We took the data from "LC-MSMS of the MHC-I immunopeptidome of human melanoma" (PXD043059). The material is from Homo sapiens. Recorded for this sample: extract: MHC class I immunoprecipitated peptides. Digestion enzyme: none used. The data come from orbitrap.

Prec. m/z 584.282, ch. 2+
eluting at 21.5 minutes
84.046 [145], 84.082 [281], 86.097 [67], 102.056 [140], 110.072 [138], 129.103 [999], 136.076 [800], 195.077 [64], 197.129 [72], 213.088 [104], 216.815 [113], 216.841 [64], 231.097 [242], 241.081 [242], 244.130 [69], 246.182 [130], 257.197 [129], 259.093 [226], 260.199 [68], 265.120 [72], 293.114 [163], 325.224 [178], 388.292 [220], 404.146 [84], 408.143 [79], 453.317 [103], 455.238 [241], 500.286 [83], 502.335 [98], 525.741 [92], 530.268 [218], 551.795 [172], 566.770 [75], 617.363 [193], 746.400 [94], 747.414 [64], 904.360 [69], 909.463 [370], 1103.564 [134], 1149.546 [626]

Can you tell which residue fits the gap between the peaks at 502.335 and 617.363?
Taking the difference yields 115.028, in agreement with aspartate (D), residue mass 115.027.

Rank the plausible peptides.
EEYEDKQKV (firm)

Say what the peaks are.
136.076 imm(Y); 909.463 y7; 84.082 imm(K-17); 231.097 a2; 241.081 b2-18; 455.238 y7^2+; 259.093 b2; 617.363 y5; 293.114 EY internal; 84.046 imm(E-18); 102.056 a1; 246.182 y2; 502.335 y4; 746.400 y6; 525.741 b8^2+; 404.146 b3-18; 500.286 DKQK internal; 408.143 YED internal; 265.120 EY-28 internal; 244.130 DK internal

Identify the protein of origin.
Unconventional myosin-XVIIIa (MYO18A, Q92614), residues 1617 to 1625.

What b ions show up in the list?
b2 and b8.